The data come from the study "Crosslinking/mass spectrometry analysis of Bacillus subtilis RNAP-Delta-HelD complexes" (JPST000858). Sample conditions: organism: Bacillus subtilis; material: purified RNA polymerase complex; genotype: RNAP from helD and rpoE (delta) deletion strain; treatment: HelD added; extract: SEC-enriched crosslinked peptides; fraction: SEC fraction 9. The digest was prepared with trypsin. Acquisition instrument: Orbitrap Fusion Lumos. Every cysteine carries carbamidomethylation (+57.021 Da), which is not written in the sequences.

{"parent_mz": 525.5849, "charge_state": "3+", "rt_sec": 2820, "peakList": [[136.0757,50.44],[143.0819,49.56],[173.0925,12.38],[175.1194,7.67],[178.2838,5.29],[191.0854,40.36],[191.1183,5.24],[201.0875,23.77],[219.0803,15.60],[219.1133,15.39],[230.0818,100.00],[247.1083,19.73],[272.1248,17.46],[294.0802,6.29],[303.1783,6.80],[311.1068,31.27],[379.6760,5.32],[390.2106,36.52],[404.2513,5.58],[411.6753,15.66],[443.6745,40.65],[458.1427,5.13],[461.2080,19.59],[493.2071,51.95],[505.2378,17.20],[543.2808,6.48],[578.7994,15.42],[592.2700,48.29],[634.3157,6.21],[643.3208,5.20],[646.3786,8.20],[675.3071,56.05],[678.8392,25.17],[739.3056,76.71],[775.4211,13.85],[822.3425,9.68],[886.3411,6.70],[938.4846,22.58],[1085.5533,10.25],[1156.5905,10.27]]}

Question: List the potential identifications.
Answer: SMAEAFYEELKEK, probability 99%

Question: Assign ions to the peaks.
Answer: 136.0757 imm Y | 191.0854 a2 | 219.0803 b2 | 272.1248 internal AEA | 404.2513 y3 | 543.2808 y8++ | 578.7994 y9++ | 634.3157 y10-H2O++ | 643.3208 y10++ | 646.3786 y5 | 678.8392 y11++ | 775.4211 y6 | 938.4846 y7 | 1085.5533 y8 | 1156.5905 y9